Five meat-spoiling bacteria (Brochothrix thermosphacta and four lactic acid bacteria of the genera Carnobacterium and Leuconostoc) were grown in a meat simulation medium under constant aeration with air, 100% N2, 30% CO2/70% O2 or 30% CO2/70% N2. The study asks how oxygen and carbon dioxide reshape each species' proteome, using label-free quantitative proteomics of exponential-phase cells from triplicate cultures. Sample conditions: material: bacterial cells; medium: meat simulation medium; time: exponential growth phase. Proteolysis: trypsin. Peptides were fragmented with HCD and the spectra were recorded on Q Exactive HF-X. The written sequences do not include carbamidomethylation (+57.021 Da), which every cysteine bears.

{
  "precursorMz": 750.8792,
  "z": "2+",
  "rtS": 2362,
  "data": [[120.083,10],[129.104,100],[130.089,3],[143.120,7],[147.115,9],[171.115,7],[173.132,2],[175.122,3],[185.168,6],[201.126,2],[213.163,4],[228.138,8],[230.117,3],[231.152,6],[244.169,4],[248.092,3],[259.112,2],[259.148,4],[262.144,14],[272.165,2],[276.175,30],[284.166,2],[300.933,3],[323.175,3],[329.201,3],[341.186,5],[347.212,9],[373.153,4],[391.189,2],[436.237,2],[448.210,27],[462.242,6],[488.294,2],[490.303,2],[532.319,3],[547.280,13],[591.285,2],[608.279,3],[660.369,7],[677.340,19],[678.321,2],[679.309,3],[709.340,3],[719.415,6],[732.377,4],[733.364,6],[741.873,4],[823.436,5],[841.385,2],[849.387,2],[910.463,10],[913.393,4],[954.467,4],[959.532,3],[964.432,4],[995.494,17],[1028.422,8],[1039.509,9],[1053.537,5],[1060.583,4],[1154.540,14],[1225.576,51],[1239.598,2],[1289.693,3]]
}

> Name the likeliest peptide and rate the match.
FKADESYLVGEDK
Probability: 0.99

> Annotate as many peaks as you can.
imm. F (120.083), y1-H2O (129.104), y1-NH3 (130.089), y1 (147.115), b2-NH3 (259.148), y2 (262.144), b2 (276.175), b3-H2O (329.201), b3 (347.212), y3 (391.189), y4 (448.210), b4 (462.242), y5 (547.280), b5 (591.285), y6 (660.369), y12++ (677.340), b6 (678.321), precursor-H2O++ (741.873), y7 (823.436), b7 (841.385), y8 (910.463), b8 (954.467), y9 (1039.509), b9 (1053.537), y10 (1154.540), y11 (1225.576), b11 (1239.598)
Likely interfering peptide: VITQTGEQLGVQTK, 2+, precursor 751.43. Ions: b2 (213.163), y5 (532.319), y9 (959.532), y10 (1060.583), y12 (1289.693)